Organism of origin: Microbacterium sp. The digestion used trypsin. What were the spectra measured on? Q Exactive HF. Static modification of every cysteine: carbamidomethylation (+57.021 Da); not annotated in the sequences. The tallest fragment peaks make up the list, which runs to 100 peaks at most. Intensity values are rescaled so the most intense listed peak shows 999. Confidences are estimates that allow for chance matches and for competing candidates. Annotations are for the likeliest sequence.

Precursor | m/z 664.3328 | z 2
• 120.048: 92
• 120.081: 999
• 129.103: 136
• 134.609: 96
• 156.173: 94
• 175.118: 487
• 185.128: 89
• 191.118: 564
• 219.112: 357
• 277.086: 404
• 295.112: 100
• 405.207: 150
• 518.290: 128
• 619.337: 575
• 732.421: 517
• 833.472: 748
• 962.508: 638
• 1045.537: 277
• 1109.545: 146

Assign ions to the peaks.
m/z 175.118: y(1)
m/z 405.207: y(3)
m/z 518.290: y(4)
m/z 619.337: y(5)
m/z 732.421: y(6)
m/z 833.472: y(7)
m/z 962.508: y(8)
m/z 1109.545: y(9)
m/z 219.112: b(2)
m/z 191.118: a(2)
m/z 277.086: M[Oxidation]E internal
m/z 295.112: FM[Oxidation] internal
m/z 120.081: immonium F

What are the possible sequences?
AFM[Oxidation]ETLTLTER
P(correct): 99%

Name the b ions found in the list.
b2.

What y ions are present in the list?
y1, y3, y4, y5, y6, y7, y8 and y9.

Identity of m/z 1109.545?
Ion: y(9). m/z: 1109.545. Corresponds to the last 9 residues (METLTLTER), charge 1+.